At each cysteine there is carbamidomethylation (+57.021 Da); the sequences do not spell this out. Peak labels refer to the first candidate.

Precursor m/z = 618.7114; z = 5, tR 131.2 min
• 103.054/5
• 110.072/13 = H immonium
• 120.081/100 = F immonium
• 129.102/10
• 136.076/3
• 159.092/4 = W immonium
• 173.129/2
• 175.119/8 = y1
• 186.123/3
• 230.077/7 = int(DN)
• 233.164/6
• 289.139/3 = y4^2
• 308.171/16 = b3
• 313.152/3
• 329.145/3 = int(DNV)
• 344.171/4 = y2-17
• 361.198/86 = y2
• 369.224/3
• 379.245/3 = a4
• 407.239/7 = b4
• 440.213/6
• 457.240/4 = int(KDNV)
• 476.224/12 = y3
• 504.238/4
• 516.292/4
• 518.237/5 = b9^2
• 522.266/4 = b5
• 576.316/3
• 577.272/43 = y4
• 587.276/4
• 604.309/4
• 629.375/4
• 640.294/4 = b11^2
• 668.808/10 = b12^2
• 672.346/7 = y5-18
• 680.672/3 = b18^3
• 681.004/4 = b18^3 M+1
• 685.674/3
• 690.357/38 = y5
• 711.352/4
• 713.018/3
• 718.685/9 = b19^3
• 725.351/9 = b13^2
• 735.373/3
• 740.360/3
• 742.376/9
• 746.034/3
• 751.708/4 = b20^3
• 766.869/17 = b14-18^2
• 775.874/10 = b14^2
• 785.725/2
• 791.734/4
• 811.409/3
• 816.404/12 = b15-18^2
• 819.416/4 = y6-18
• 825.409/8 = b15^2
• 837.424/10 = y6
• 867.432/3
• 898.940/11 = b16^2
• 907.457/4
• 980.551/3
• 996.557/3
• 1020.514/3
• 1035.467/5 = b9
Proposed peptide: LGHVDQM[Oxidation]THPFGLTVFKDNVFLTDWR
Est. probability: 99%
Calculated mass: 3088.5229 Da
Mass error: -0.7 ppm
Bond coverage: 18 of 25
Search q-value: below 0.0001
From protein: Low-density lipoprotein receptor-related protein 2 (Lrp2, A2ARV4)
Taxon: Mus musculus
Neutral mass: 3088.521 Da

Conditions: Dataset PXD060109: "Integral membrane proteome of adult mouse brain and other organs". The origin of the sample is Mus musculus. Sample details: genotype: wild type; material: kidney; extract: integral membrane fraction (carbonate-extracted); time: adult. Digestion: trypsin.